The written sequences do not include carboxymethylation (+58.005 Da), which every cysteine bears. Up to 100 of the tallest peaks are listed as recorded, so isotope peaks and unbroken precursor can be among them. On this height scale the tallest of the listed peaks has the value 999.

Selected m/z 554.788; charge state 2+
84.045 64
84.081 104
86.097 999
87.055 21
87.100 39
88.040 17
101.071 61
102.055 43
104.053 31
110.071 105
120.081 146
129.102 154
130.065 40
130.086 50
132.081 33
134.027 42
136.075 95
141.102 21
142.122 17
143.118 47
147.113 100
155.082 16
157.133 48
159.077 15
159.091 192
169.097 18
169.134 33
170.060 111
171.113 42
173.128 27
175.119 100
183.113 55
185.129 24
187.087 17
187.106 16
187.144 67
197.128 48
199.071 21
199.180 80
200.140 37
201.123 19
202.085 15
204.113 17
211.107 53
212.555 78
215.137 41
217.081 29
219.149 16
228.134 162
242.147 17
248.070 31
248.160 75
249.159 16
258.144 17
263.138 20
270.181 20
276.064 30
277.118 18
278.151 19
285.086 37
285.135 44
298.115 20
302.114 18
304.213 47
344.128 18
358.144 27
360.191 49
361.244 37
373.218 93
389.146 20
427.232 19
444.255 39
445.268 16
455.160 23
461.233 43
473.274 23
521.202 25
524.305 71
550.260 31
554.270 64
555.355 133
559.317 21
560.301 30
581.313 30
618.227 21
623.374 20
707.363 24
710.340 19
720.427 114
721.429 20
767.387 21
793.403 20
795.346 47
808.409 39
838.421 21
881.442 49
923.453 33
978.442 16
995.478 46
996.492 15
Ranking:
  INCPVYITK (very strong, 99%)
PTMs: only the fixed ones | Calculated mass: 1107.5634 Da | Matched intensity: 44% | Bond coverage: 8 of 8 | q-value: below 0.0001 | Observed mass: 1107.561 Da
Annotation: 86.097: imm(L/I) | 228.134: b2 | 129.102: y1-H2O | 720.427: y6 | 84.081: imm(K-NH3) | 147.113: y1 | 136.075: imm(Y) | 248.160: y2 | 524.305: y4 | 211.107: b2-NH3 | 130.086: y1-NH3 | 360.191: internal PVY | 881.442: y7 | 995.478: y8 | 87.100: imm(L/I) isotope | 361.244: y3 | 200.140: a2 | 358.144: internal CPV | 521.202: internal CPVY | 473.274: internal PVYI | 87.055: imm(N) | 389.146: b3 | 623.374: y5 | 721.429: y6 isotope

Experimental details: The study covers Callithrix jacchus and Mus musculus. The study tracks how the protein composition of the postsynaptic density changes during brain development in mice (2 to 12 weeks) and common marmosets (0 to 24 months) using label-free proteomics of purified postsynaptic density fractions. This dataset holds a single marmoset brain run, so it supports no within-dataset comparison. Sample conditions: health: normal; time: adult; extract: postsynaptic density fraction. Digestion was done with trypsin. Fragmentation: HCD; instrument: Q Exactive HF-X.